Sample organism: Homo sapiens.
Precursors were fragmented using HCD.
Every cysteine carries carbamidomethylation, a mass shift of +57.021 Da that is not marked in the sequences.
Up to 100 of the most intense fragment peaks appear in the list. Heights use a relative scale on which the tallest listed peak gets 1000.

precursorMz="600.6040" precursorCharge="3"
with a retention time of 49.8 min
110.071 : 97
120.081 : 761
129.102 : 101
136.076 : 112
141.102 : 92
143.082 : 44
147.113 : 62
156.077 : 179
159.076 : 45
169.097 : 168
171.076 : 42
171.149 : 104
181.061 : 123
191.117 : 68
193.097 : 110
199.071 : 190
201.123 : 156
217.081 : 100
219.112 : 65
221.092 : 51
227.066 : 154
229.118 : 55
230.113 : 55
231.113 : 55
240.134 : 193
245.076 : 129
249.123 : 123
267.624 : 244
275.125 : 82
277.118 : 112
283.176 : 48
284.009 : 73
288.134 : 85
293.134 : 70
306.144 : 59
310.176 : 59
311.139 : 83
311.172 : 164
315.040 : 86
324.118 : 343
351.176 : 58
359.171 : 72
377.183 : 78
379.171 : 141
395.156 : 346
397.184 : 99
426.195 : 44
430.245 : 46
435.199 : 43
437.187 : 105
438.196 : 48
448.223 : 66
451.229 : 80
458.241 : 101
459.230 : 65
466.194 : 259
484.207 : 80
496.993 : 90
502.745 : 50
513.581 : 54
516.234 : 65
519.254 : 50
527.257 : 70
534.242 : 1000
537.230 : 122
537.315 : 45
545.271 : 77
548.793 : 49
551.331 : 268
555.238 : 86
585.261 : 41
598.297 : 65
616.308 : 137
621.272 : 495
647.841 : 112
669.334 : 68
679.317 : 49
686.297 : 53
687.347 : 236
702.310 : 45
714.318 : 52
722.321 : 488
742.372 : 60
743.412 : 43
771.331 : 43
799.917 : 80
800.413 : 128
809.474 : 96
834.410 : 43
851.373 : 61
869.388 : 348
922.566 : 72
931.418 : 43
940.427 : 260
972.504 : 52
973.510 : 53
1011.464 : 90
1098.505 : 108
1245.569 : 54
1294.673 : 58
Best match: EDPAAAFSAAFTSPGSHH (confidence 99%)
Mods: none
Formula: C79H110N22O27
Calculated monoisotopic mass: 1798.7911 Da
Mass error: -0.5 ppm
Source protein: Vasculin-like protein 1 (GPBP1L1, Q9HC44)
Taxon: Homo sapiens
Observed mass: 1798.790 Da
Ion assignments: y5 at 534.242, F immonium at 120.081, y6 at 621.272, y7 at 722.321, y8 at 869.388, b4-H2O at 395.156, b3-H2O at 324.118, y9 at 940.427, b5-H2O at 466.194, y5^2 at 267.624, internal PAA at 240.134, y1 at 156.077, internal PA at 169.097, internal PAAA at 311.172, b2-H2O at 227.066, internal PGSH at 379.171, b2 at 245.076, internal FT at 249.123, b6-H2O at 537.230, y11 at 1098.505, y4 at 437.187, internal PAAAF at 458.241, a2 at 217.081, H immonium at 110.071, internal PA-CO at 141.102, y10 at 1011.464, b6 at 555.238, internal AFS-H2O at 288.134, y6^2 at 311.139, y2-H2O at 275.125, b5 at 484.207, internal AAFS at 377.183, internal PAAAFS at 545.271, y2 at 293.134, internal AF-CO at 191.117, y5-H2O at 516.234, internal AF at 219.112, y8-H2O at 851.373, internal AFS at 306.144, internal FT-H2O at 231.113, internal SAA at 230.113, y12 at 1245.569, internal SA at 159.076, b7 at 702.310, internal AA at 143.082, y8-H2O^2 at 426.195, b8-H2O at 771.331, y8^2 at 435.199, b10 at 931.418